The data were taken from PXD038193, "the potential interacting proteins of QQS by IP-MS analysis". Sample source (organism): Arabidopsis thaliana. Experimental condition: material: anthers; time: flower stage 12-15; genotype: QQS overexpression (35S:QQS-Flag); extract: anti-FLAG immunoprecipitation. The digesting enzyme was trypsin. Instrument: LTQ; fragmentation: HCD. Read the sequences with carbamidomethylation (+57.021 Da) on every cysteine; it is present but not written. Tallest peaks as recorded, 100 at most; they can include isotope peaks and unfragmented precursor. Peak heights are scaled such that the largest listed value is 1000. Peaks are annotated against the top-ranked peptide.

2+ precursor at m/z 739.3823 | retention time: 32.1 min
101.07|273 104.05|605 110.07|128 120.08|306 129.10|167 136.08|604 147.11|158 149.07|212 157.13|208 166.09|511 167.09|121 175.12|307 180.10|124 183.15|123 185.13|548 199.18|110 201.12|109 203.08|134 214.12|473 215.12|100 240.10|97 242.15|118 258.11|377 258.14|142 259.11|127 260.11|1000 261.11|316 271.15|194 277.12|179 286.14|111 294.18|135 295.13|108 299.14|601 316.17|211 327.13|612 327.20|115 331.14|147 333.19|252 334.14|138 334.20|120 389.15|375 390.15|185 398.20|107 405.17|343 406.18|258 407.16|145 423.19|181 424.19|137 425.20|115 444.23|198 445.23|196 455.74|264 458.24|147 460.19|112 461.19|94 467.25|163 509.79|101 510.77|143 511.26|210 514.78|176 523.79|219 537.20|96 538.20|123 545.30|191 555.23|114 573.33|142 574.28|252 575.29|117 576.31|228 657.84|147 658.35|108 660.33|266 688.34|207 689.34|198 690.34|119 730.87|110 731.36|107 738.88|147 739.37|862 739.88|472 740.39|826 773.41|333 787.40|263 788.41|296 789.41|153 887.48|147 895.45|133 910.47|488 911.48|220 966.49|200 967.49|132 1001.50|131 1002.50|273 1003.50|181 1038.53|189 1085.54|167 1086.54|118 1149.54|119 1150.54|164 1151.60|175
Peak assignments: y1 +R at 175.12; y4 +ELQ at 545.30; y5 +D at 660.33; y6 +L at 773.41; y7 +H at 910.47; y7 2+ at 455.74; y8 +Q at 1038.53; y9 +L at 1151.60; y9 2+ at 576.31; y10 2+ +Y at 657.84; b2 +YY at 327.13; y8-H2O 2+ at 510.77; y8-NH3 2+ at 511.26; a2 at 299.14; precursor-NH3 2+ at 730.87; precursor 2+ at 739.37; immonium Q at 101.07; immonium H at 110.07; immonium Y at 136.08; y10 2+ M+1 at 658.35; precursor 2+ M+1 at 739.88; y7 M+1 at 911.48
Interpretation: YYLQHLDELQR
P(correct): 90%
Modifications: none
Formula: C67H100N18O20
Matched intensity: 30%
Bonds covered: 8 of 10
Further peaks fit a co-eluting peptide: GGVIM[+15.9949]DVVNAEQAR (2+), giving b3 at 214.12; b4 at 327.20; b7 at 688.34; b8 at 787.40; y9 at 1001.50